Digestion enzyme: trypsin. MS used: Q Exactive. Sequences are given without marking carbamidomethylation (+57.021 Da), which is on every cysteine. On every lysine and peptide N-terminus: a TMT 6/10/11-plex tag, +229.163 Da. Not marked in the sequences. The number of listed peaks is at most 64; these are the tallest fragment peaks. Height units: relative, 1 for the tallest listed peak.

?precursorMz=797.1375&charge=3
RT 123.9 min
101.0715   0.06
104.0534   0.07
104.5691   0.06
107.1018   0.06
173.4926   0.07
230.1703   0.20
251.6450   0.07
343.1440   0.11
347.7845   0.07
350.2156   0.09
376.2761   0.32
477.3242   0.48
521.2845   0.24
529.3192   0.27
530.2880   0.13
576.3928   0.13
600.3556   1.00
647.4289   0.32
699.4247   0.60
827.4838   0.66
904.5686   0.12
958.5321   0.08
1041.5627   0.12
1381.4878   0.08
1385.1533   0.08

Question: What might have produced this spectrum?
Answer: DLAAVQMTLLSLGSLAVTK (prob. 0.99)

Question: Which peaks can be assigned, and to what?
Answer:
- b4, 600.3556
- b6, 827.4838
- b5, 699.4247
- y2, 477.3242
- y1, 376.2761
- y4, 647.4289
- b3, 529.3192
- intact tag, 230.1703
- y3, 576.3928
- y7, 904.5686
- b8-H2O, 1041.5627
- b7, 958.5321
- immonium M, 104.0534
- immonium Q, 101.0715

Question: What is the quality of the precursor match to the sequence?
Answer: Calc. m/z 797.1429, error -6.7 ppm.

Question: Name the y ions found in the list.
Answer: y1, y2, y3, y4 and y7.

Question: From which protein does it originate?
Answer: Transgelin (tagln2, Q6TGT5), residues 120 to 138.

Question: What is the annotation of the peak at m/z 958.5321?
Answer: For m/z 958.5321, the assignment is b7: the first 7 residues (DLAAVQM), charge 1+.